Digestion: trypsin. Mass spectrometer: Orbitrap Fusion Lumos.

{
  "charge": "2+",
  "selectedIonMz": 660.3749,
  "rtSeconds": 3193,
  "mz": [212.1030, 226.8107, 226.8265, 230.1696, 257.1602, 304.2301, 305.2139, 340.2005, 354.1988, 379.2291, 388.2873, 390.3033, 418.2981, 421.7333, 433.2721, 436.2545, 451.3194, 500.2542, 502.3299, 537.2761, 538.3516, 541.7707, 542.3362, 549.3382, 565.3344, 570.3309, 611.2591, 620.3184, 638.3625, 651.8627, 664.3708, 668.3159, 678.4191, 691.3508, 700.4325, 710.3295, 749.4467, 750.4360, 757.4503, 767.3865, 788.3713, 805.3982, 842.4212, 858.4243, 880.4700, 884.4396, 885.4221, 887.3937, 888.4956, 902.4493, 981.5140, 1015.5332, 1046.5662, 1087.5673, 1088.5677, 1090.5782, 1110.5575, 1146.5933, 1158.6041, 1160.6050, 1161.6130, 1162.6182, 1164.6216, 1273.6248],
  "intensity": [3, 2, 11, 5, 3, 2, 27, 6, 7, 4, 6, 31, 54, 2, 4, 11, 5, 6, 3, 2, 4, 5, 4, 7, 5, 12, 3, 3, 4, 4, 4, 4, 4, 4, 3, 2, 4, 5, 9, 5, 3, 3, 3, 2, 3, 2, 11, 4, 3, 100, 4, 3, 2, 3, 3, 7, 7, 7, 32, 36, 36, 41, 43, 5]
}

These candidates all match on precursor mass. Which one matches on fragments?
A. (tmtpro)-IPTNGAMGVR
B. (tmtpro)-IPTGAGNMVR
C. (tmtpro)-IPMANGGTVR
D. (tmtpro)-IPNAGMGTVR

D
How many b and y ions does each candidate match? 4 for A, 4 for B, 5 for C and 9 for D.

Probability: 0.99
Annotation: 257.1602: y2-NH3 | 305.2139: whole tag | 390.3033: a1 | 418.2981: b1 | 620.3184: y6 | 651.8627: precursor-NH3^2 | 691.3508: y7 | 700.4325: b4 | 757.4503: b5 | 788.3713: y8-NH3 | 805.3982: y8 | 884.4396: y9-H2O | 885.4221: y9-NH3 | 888.4956: b6 | 902.4493: y9 | 1046.5662: b8
Looks chimeric with: (tmtpro)-QHHYETIVMGASFR (3+, m/z 660.67): 537.2761: y5 | 570.3309: b2 | 668.3159: y6 | 767.3865: y7 | 880.4700: y8 | 981.5140: y9 | 1110.5575: y10 | 1273.6248: y11